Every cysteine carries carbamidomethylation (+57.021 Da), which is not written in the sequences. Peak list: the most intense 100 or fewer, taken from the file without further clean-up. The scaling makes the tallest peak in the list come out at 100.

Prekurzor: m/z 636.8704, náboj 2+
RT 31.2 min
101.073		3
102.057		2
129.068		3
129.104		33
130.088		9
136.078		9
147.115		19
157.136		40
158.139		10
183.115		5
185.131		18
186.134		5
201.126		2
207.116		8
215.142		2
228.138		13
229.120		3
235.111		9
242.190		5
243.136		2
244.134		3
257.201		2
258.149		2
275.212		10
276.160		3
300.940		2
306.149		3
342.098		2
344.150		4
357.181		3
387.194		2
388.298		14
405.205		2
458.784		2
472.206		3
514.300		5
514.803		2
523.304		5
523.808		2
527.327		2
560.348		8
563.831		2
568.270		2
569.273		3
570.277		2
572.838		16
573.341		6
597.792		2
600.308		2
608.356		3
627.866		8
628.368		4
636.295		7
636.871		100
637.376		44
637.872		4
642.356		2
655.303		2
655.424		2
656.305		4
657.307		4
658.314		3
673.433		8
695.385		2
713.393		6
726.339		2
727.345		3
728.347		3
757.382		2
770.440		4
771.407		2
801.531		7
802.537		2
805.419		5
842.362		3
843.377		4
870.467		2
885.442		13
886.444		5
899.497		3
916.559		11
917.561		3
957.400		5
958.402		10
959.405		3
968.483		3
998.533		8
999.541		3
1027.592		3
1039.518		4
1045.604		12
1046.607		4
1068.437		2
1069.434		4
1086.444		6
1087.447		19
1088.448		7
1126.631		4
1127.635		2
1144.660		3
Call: GAVEDKLGDIKK (high, 99%)
Modified residues: none | Mass error: +13.9 ppm | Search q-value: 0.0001 | Protein's organism: Carnobacterium divergens | Neutral mass: 1271.726 Da | Order taken from the database: G8-D9
Fragment assignments: 636.871 -> precursor++, 637.376 -> precursor++ 13C, 129.104 -> y1-H2O, 147.115 -> y1, 572.838 -> y10++, 388.298 -> y3, 885.442 -> b9, 228.138 -> b3, 1045.604 -> y9, 916.559 -> y8, 275.212 -> y2, 130.088 -> y1-NH3, 673.433 -> y6, 560.348 -> y5, 627.866 -> precursor-H2O++, 998.533 -> b10, 801.531 -> y7, 713.393 -> b7, 573.341 -> y10++ 13C, 242.190 -> int. KL, 514.300 -> y9-H2O++, 886.444 -> b9 13C, 523.304 -> y9++, 1046.607 -> y9 13C, 1126.631 -> b11, 637.872 -> precursor++ 13C2, 628.368 -> precursor-H2O++ 13C, 344.150 -> int. VED, 229.120 -> int. VE, 917.561 -> y8 13C, 999.541 -> b10 13C, 101.073 -> a2, 472.206 -> b5, 129.068 -> b2, 608.356 -> y11++, 357.181 -> b4, 1027.592 -> y9-H2O, 244.134 -> int. DK, 458.784 -> y8++, 802.537 -> y7 13C, 102.057 -> Imm-E, 514.803 -> y9-H2O++ 13C, 523.808 -> y9++ 13C, 257.201 -> y2-H2O, 695.385 -> b7-H2O, 1127.635 -> b11 13C, 201.126 -> int. VE-CO, 600.308 -> b6, 655.424 -> y6-H2O, 563.831 -> y10-H2O++

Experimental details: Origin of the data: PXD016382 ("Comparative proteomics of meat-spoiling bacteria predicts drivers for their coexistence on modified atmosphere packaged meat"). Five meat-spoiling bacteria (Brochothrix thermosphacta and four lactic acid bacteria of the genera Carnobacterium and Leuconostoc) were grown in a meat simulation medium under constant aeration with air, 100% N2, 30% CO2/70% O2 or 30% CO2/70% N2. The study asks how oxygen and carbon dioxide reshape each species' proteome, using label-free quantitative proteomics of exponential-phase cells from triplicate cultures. The protease used was trypsin. Fragment spectra were generated by HCD and measured on Q Exactive HF-X.